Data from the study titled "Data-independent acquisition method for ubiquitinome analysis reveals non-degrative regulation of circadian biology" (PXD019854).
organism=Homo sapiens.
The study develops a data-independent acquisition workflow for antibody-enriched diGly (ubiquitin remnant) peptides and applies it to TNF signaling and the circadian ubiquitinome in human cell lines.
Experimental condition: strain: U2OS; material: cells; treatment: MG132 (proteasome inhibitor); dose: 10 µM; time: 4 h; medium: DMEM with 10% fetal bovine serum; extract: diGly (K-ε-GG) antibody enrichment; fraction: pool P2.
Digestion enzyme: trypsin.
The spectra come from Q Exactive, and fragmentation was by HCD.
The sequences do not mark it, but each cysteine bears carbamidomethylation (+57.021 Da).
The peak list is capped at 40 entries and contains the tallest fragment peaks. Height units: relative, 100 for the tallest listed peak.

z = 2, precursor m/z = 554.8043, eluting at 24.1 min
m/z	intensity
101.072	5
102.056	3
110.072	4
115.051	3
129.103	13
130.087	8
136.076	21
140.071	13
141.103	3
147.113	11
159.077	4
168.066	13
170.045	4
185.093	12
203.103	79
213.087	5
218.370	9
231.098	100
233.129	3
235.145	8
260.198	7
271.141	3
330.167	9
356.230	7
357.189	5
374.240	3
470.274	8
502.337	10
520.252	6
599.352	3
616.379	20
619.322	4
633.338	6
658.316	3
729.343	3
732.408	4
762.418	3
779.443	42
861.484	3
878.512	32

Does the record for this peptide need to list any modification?
Yes. The peptide carries the following: a diglycine remnant of ubiquitin on K6.

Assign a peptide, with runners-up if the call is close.
1. TEVYNK(+114.04)LK (99%)

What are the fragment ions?
immonium E 102.056
y1-H2O 129.103
y1-NH3 130.087
immonium Y 136.076
y1 147.113
a2 203.103
b2-H2O 213.087
b2 231.098
y2 260.198
b3 330.167
int K(+114.04)L 356.230
int NK(+114.04) 357.189
int NK(+114.04)L 470.274
y3 502.337
int YNK(+114.04) 520.252
y4-NH3 599.352
y4 616.379
int VYNK(+114.04) 619.322
int YNK(+114.04)L 633.338
y5-NH3 762.418
y5 779.443
y6-NH3 861.484
y6 878.512

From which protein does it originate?
Bis(5'-adenosyl)-triphosphatase ENPP4 (ENPP4, Q9Y6X5), residues 278 to 285.

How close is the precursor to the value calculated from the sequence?
From the calculated m/z, 554.8035, an error of +1.5 ppm follows.

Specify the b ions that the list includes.
b2 and b3.